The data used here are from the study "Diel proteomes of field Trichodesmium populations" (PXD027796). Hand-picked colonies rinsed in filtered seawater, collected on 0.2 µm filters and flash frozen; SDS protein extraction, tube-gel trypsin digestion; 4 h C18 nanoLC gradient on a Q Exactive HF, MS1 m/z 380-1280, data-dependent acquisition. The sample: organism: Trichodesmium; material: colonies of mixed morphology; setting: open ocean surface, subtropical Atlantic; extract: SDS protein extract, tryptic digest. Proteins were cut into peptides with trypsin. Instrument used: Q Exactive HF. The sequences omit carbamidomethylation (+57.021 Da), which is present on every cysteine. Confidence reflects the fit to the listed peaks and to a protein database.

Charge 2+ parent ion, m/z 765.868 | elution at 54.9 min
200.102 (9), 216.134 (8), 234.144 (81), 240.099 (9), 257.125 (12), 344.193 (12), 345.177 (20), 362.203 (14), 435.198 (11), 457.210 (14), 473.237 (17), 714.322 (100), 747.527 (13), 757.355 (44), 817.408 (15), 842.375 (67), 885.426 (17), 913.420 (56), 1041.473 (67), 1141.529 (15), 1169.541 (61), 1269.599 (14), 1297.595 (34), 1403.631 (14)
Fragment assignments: 234.144 y2+, 362.203 y3+, 345.177 y6++, 817.408 y7+, 714.322 b6+, 842.375 b7+, 913.420 b8+, 457.210 b8++, 1041.473 b9+, 1169.541 b10+, 1297.595 b11+, 216.134 y2-H2O+, 344.193 y3-H2O+, 473.237 y4-NH3+, 435.198 b4-NH3+, 1141.529 a10+, 1269.599 a11+, 757.355 parent-NH3++, 200.102 internal-QA, 257.125 internal-QQ
Candidates: {"[-17.0265]-QPSRFDQAQQQSK": "99%"}
Molecular formula: C64H99N21O23
Calculated mass: 1529.7223 Da
Share of listed intensity explained: 93%